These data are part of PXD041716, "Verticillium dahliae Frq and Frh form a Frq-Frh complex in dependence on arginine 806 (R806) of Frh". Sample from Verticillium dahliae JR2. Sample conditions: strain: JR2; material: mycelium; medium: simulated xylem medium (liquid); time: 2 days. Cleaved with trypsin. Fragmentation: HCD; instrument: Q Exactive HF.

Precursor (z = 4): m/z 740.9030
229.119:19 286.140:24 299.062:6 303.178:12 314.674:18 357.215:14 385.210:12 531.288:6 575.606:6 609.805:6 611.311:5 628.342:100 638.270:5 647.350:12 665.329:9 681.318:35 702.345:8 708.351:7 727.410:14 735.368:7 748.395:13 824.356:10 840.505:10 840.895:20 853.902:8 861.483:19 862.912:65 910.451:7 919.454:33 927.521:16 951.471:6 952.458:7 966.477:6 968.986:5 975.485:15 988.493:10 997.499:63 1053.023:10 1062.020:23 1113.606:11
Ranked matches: {"QQNHFWKPVVNLDKLWSLVPVEQR": 0.90}
Precursor mass error: +0.3 ppm | From protein: Large ribosomal subunit protein uL15 (BJF96_g8253, A0A2J8FAG5) | Protein positions: 64-87 | Precursor neutral mass: 2959.583 Da | Residues whose order the peaks leave open: Q1-L15, S17-L18, V21-E22, Q23-R24
Peak labels: [(303.178, "y2"), (531.288, "y4"), (628.342, "y5"), (314.674, "y5²⁺"), (727.410, "y6"), (927.521, "y8"), (1113.606, "y9"), (611.311, "y5-NH3"), (638.270, "b5-NH3"), (357.215, "LDK internal")]